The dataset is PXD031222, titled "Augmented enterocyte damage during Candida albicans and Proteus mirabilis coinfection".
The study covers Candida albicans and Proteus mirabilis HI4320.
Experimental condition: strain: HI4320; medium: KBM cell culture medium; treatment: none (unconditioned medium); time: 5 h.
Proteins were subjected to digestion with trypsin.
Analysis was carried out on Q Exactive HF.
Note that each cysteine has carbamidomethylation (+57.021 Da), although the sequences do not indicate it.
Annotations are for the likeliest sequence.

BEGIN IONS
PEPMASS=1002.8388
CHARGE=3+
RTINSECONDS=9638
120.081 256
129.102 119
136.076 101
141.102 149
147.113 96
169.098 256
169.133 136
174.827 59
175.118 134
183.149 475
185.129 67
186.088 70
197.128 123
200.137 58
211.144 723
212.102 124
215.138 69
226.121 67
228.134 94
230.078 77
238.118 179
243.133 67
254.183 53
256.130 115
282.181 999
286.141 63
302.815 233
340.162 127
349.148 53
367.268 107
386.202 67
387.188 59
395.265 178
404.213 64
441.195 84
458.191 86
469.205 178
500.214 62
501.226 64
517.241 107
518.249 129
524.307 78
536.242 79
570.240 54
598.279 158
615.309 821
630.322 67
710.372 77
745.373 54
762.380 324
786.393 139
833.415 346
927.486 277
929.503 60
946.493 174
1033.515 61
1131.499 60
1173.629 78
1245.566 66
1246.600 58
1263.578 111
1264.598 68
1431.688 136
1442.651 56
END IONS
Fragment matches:
147.113 y1 +K
404.213 y3 +QE
615.309 y5 +PN
762.380 y6 +F
833.415 y7 +A
946.493 y8 +I
1173.629 y10 +NL
211.144 b2 +(+26.02)-LA
282.181 b3 +A
395.265 b4 +I
524.307 b5 +E
710.372 b7 +GE
1033.515 b9 +WH
1431.688 b13
129.102 y1-H2O
386.202 y3-H2O
387.188 y3-NH3
501.226 y4-NH3
598.279 y5-NH3
183.149 a2
254.183 a3
367.268 a4
141.102 internal PA-CO
169.098 internal PA
185.129 internal AI
212.102 internal PN
215.138 internal IE-CO
228.134 internal NL
238.118 internal PAS-H2O
243.133 internal IE
256.130 internal PAS
340.162 internal PNQ
349.148 internal SFN
469.205 internal PNQE
517.241 internal PASFN
630.322 internal PASFNL
120.081 immonium F
Proposed peptide: (+26.02)-LAAIEGEWHTEPAPASFNLIAFPNQEK
Conf.: 90%
PTMs: an acetaldehyde adduct on the N-terminus
Monoisotopic mass: 3005.4923 Da
Error: +0.7 ppm
Intensity explained: 74%
Protein: Cytochrome D ubiquinol oxidase subunit I (cydA, B4ESR3)
Position in protein: 253-279
Species: Proteus mirabilis
Residues the ladder does not order: L1-A2, G6-E7, W8-H9, T10-A13, P14-F17, N18-L19, P23-N24, Q25-E26